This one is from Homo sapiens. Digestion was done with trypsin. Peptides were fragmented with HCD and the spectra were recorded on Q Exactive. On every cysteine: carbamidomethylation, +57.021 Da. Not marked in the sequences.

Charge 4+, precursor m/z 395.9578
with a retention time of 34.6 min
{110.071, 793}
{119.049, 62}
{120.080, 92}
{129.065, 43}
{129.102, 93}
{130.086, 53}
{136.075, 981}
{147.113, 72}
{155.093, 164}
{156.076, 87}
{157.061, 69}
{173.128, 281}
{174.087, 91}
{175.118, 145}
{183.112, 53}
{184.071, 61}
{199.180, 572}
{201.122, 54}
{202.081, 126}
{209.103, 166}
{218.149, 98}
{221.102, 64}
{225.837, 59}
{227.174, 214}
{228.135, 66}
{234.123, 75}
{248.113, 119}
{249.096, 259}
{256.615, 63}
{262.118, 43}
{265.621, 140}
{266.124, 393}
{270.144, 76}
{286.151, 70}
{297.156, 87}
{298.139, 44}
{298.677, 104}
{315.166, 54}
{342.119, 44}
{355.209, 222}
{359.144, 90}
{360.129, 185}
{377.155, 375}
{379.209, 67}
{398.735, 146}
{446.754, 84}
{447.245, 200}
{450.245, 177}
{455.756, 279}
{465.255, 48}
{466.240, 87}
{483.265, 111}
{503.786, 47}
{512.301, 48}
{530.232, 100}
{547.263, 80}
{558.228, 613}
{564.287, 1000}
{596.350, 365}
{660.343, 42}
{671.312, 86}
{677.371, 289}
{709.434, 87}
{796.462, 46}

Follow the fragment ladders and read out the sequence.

The neutral mass of the precursor (m/z 395.9578, 4+) is 1579.802 Da.

y series, C-terminal residue first, counted from water plus a proton (19.018):
y1 147.113: +128.095 = K
y2 218.149: +71.036 = A
y3 355.209: +137.060 = H
y4 483.265: +128.056 = Q
y5 596.350: +113.085 = L/I
y6 709.434: +113.084 = L/I
y7 796.462: +87.028 = S
From the last y ion up to MH+: 784.35 = a gap, not read here

b series, reading in from the N-terminus, initial value a proton (1.007):
b2 266.124: +265.117 = a gap (could be H + Q, in either order)
b4 558.228: +292.104 = a gap (could be E + Y, in either order)
b5 671.312: +113.084 = L/I

From b 671.312, y 796.462 and the neutral mass: 114.04 = N

Sequence with mass gaps: <gap 265.117><gap 292.104>LNSLLQHAK. Read L as L or I.

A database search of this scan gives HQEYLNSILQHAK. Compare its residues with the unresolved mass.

- HQ: calculated 265.117, observed 265.117
- EY: calculated 292.106, observed 292.104
Whole peptide: calculated 1579.811 Da, measured 1579.802.

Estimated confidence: 99%
Annotated peaks:
* 136.075 = imm. Y
* 110.071 = imm. H
* 558.228 = b4+
* 199.180 = internal-IL-CO
* 266.124 = b2+
* 377.155 = b3-H2O+
* 596.350 = y5+
* 455.756 = y8++
* 249.096 = b2-NH3+
* 355.209 = y3+
* 227.174 = internal-IL
* 447.245 = y8-NH3++
* 450.245 = internal-LQHA
* 209.103 = internal-HA
* 398.735 = y7++
* 202.081 = internal-NS
* 248.113 = b2-H2O+
* 483.265 = y4+
* 298.677 = y5++
* 530.232 = a4+
* 218.149 = y2+
* 129.102 = y1-H2O+
* 174.087 = internal-NS-CO
* 297.156 = internal-LNS-H2O
* 466.240 = y4-NH3+
* 709.434 = y6+
* 671.312 = b5+
* 446.754 = y8-H2O++
* 147.113 = y1+
* 379.209 = internal-LQH
* 228.135 = internal-LN
* 184.071 = internal-NS-H2O
* 201.122 = y2-NH3+
* 315.166 = internal-LNS
* 130.086 = y1-NH3+
* 512.301 = y9++
* 465.255 = y4-H2O+
* 503.786 = y9-NH3++
* 796.462 = y7+